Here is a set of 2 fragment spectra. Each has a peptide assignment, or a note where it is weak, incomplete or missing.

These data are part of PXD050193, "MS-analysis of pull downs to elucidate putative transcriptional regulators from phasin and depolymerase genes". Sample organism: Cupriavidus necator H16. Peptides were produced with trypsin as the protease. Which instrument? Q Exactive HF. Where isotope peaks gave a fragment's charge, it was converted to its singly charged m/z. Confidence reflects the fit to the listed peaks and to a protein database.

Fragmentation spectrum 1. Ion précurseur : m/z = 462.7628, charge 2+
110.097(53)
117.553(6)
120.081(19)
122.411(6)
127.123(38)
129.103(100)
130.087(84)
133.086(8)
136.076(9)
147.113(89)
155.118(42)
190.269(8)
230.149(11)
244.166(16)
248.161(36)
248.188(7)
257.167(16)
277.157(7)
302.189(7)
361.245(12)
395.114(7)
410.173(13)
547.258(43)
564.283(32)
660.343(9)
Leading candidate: [Delta:H(2)C(2)]-KFFDITK - 90%
Mass error: -0.7 ppm | Source protein: Trigger factor (tig, Q0KBK5) | Taxon: Cupriavidus necator
Fragment ions: 120.08 [F immonium], 127.12 [a1], 129.10 [y1-H2O], 130.09 [y1-NH3], 147.11 [y1], 155.12 [b1], 230.15 [y2-H2O], 248.16 [y2], 302.19 [b2], 361.25 [y3], 410.17 [int FFD], 547.26 [b4-NH3], 564.28 [b4], 660.34 [b5-NH3]

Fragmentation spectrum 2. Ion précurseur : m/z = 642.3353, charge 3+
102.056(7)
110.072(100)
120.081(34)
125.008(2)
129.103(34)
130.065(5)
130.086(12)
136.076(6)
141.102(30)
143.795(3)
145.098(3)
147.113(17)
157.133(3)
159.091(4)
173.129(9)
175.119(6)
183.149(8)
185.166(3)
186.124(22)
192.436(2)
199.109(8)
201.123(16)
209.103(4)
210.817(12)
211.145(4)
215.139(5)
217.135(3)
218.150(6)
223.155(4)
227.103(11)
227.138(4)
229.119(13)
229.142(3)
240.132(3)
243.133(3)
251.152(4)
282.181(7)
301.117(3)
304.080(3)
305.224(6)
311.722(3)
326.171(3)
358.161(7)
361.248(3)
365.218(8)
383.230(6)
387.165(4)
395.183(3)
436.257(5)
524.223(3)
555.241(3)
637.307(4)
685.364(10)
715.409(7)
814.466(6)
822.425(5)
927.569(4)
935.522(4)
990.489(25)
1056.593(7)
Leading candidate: [Carbamidomethyl]-KIEWAHLPEVNDAFAK - 75%; or K[Carbamidomethyl]IEWAHLPEVNDAFAK - 15%
Source protein: Trigger factor (tig, Q0KBK5) | Taxon: Cupriavidus necator
Fragment ions under the best match: 102.06 [E immonium], 110.07 [H immonium], 120.08 [F immonium], 129.10 [y1-H2O], 130.09 [y1-NH3], 141.10 [b2-H2O++], 147.11 [y1], 159.09 [W immonium], 183.15 [int LP-CO], 186.12 [b1], 199.11 [int PE-CO], 201.12 [y2-NH3], 209.10 [int AH], 211.15 [int LP], 215.14 [int IE-CO], 218.15 [y2], 223.16 [int HL-CO], 227.10 [int PE], 229.12 [int EV], 243.13 [int IE], 251.15 [int HL], 282.18 [b2-NH3], 301.12 [int NDA], 326.17 [int PEV], 365.22 [y3], 387.17 [int EWA], 395.18 [int WAH], 436.26 [y4], 524.22 [int EWAH], 555.24 [int PEVND], 685.36 [b5], 822.43 [b6], 990.49 [y9]